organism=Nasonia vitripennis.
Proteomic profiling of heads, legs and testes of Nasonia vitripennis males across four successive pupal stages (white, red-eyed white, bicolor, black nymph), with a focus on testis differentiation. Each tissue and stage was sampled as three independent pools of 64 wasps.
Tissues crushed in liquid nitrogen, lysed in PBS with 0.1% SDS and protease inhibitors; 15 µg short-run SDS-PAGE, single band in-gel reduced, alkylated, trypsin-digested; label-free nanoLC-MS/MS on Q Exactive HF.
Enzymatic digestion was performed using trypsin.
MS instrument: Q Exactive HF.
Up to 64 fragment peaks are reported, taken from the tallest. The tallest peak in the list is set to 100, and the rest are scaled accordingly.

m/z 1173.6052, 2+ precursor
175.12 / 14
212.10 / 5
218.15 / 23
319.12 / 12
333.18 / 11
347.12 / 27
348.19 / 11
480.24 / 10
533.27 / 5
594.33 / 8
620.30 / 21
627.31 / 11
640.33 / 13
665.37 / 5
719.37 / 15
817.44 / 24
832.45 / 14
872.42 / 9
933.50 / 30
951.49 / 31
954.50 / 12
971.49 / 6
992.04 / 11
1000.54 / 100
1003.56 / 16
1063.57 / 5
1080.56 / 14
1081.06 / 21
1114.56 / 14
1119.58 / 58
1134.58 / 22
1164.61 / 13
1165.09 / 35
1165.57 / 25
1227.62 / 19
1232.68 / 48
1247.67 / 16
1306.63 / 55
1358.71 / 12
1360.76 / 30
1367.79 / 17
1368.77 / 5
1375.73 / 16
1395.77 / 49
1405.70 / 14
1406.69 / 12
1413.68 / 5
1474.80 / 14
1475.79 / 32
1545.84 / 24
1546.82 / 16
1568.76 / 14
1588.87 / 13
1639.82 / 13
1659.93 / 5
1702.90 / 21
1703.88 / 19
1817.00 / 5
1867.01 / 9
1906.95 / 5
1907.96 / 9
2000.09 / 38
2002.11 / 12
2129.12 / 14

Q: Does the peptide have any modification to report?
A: Yes, the peptide is modified: carbamidomethylation on C2.

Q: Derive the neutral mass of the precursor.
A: In daltons, 2345.196, from (m/z − 1.00728) × 2.

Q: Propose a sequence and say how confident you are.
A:
1) WC(+57.02)PSLNLDKLWTLVSEQTR (0.99)

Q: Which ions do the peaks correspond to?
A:
* 175.12 = y1
* 319.12 = a2
* 347.12 = b2
* 533.27 = y4
* 620.30 = y5
* 640.33 = PSLNLD internal
* 719.37 = y6
* 832.45 = y7
* 933.50 = y8
* 992.04 = y17-NH3++
* 1000.54 = y17++
* 1080.56 = y18++
* 1081.06 = y18++ iso1
* 1119.58 = y9
* 1164.61 = parent-H2O++
* 1165.09 = parent-NH3++
* 1227.62 = b10
* 1232.68 = y10
* 1360.76 = y11
* 1475.79 = y12
* 1588.87 = y13
* 1702.90 = y14
* 2000.09 = y17
Likely also present: YIRLPAIYEIYPNLFFDAK/2 at m/z 1173.63, with y2 218.15, y3 333.18, y5 627.31, y8 951.49, b11 1395.77, b15 1867.01, b17 2129.12